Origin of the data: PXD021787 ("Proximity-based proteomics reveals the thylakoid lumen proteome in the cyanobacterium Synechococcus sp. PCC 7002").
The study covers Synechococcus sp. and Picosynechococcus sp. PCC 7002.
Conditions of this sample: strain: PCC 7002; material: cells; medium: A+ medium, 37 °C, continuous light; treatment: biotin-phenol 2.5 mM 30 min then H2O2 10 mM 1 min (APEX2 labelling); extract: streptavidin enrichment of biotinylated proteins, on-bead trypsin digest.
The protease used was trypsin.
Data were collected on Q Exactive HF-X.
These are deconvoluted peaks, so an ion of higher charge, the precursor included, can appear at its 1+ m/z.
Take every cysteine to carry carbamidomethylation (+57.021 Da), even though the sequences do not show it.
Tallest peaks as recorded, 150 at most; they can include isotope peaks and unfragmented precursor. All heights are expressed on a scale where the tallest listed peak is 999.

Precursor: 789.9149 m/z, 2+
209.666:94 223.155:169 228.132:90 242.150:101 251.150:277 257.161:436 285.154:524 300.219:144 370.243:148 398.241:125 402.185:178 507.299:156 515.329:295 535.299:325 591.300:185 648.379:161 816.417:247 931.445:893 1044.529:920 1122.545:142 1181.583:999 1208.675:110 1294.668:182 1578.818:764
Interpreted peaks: y4 = 515.329, y7 +EGD = 816.417, y8 +D = 931.445, y9 +I = 1044.529, y10 +H = 1181.583, y10++ = 591.300, y11 +L = 1294.668, b4 = 285.154, b5 +L = 398.241, b6 +H = 535.299, b7 +I = 648.379, a4 = 257.161, a5 = 370.243, a6 = 507.299, precursor = 1578.818, int. LH-CO = 223.155, int. VQ = 228.132, int. LH = 251.150
Candidate sequences:
1. GGAVLHIDEGDLVQR (90%)
Modifications: none
Molecular formula: C67H111N21O23
Calculated mass: 1577.8162 Da
Precursor error: -0.6 ppm
Matched intensity: 90%
Backbone bonds with an ion: 6 of 14
Residues the ladder does not order: G1-V4, E9-D11, L12-R15